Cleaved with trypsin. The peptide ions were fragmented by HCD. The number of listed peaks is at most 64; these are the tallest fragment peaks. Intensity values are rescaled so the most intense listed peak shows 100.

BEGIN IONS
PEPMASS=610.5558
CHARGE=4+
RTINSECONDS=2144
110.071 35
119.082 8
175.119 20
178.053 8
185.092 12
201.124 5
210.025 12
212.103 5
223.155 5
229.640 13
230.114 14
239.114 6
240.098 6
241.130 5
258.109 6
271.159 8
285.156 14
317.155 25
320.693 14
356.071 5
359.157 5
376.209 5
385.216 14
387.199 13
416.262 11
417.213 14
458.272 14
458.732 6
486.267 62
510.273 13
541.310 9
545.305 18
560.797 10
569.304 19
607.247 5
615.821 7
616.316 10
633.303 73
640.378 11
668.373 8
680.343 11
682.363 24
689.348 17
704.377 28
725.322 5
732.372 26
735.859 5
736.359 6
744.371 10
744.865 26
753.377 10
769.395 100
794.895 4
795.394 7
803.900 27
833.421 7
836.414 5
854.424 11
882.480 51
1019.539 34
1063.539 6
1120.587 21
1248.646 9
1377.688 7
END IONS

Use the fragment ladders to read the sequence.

Converting the precursor at m/z 610.5558 (4+) to neutral mass gives 2438.194 Da.

Beginning at water plus a proton (19.018), read the y ions from the C-terminus:
y1 175.119: +156.101 = R
y3 416.262: +241.143 = possibly L/I + Q (order not shown)
y4 545.305: +129.043 = E
y5 682.363: +137.058 = H
y6 769.395: +87.032 = S
y7 882.480: +113.085 = L/I
y8 1019.539: +137.059 = H
y9 1120.587: +101.048 = T
y10 1248.646: +128.059 = Q
y11 1377.688: +129.042 = E
What is left from the last y ion to MH+: 1061.51 = a stretch of undetermined residues

Beginning at a proton (1.007), read the b ions from the N-terminus:
b? 387.199: +386.192 = a stretch of undetermined residues
b? 486.267: +99.068 = V
b? 633.303: +147.036 = M(+15.99)
b? 732.372: +99.069 = V
b? 833.421: +101.049 = T

b 833.421 plus y 1377.688 differs from the neutral mass plus two protons by 229.10 = possibly Q + T (order not shown)

From these steps alone: (386.192 Da)VM(ox)VT(229.10 Da)EQTHLSHE(241.143 Da)R. Each L may be isoleucine.

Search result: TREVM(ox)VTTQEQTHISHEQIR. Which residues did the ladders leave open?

Gap 386.192 -> TRE (386.191)
Gap 229.10 -> TQ (229.106)
Gap 241.143 -> QI (241.143)
Peptide mass: 2438.197 Da (calculated).

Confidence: high
Matched peaks: 110.071 H immonium, 175.119 y1, 201.124 int. VT, 212.103 int. TQ-18, 230.114 int. TQ, 239.114 int. TH, 240.098 int. QE-18, 241.130 b2-17, 258.109 int. QE, 317.155 b5(2+), 359.157 int. TQE, 387.199 b3, 416.262 y3, 417.213 b7(2+), 458.272 a4, 458.732 b8-18(2+), 486.267 b4, 510.273 y8(2+), 545.305 y4, 560.797 y9(2+), 569.304 b5-64, 615.821 y10-18(2+), 616.316 y10-17(2+), 633.303 b5, 668.373 b6-64, 680.343 y11-18(2+), 682.363 y5, 689.348 y11(2+), 704.377 a6, 732.372 b6, 744.371 y12-18(2+), 744.865 y12-17(2+), 753.377 y12(2+), 769.395 y6, 794.895 y13-18(2+), 795.394 y13-17(2+), 803.900 y13(2+), 833.421 b7, 854.424 y14(2+), 882.480 y7, 1019.539 y8, 1120.587 y9, 1248.646 y10, 1377.688 y11